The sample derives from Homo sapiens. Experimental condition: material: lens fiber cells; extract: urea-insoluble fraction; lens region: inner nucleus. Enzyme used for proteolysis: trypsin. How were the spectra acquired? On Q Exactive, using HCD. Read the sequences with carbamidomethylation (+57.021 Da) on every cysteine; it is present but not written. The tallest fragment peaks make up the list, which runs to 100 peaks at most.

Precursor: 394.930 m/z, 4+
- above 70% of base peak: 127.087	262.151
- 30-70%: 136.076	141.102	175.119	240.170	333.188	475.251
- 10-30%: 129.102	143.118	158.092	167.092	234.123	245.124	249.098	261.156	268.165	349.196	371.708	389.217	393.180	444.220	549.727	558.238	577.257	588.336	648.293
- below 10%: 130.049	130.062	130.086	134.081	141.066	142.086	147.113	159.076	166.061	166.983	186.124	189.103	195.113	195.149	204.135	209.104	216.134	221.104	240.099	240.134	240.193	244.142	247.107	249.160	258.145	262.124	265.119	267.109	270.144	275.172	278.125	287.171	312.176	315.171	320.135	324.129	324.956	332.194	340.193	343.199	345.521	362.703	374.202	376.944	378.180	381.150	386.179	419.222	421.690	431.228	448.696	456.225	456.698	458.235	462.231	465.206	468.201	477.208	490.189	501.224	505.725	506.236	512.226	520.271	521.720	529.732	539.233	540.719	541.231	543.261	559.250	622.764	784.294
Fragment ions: imm(Y) = 136.08, y1-NH3 = 158.09, y1 = 175.12, y2-H2O = 244.14, y2-NH3 = 245.12, y2 = 262.15, int. HAD = 324.13, y3 = 333.19, y7^2+ = 393.18, y4-H2O = 444.22, y8-H2O^2+ = 448.70, y4 = 462.23, b6^2+ = 465.21, b11^3+ = 468.20, y9^2+ = 539.23, b8-NH3^2+ = 549.73, b8^2+ = 558.24, y5-H2O = 559.25, y5 = 577.26, y6 = 648.29
Ranked matches:
1. K[+114.0317]EQYEHADEASR (0.30)
2. another sequence or form (0.70)
Observed mass: 1575.691 Da